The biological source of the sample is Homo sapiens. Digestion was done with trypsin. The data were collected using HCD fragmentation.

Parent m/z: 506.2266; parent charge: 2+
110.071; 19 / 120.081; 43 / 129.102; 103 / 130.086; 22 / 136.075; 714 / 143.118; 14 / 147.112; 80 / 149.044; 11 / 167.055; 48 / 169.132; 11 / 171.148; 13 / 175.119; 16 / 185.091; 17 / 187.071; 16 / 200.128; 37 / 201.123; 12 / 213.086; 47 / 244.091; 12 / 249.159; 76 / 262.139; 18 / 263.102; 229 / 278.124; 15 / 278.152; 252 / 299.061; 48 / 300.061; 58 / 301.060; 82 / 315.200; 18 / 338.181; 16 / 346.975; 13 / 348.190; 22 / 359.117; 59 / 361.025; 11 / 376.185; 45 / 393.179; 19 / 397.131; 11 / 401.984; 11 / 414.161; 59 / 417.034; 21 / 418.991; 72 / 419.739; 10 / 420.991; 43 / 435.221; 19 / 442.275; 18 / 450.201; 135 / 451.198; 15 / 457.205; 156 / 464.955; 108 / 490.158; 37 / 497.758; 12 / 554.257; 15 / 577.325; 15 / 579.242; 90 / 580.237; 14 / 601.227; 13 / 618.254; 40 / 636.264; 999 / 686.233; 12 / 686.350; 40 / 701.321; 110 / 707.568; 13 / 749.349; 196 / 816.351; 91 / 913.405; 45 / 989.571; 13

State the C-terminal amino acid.
Residue: lysine (K).

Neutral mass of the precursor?
The value is 1010.439 Da, the product of (m/z − 1.00728) and 2.

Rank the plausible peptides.
* (ac)-GYIGEGDMK 99%

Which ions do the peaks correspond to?
y(1)+ (147.112), y(2)+ (278.152), y(3)+ (393.179), y(4)+ (450.201), y(5)+ (579.242), y(6)+ (636.264), y(7)+ (749.349), b(2)+ (263.102), b(3)+ (376.185), y(1)-H2O+ (129.102), y(1)-NH3+ (130.086), y(6)-H2O+ (618.254), a(3)+ (348.190), internal-GE (187.071), internal-GEG (244.091), internal-GEGD (359.117), imm. Y (136.075)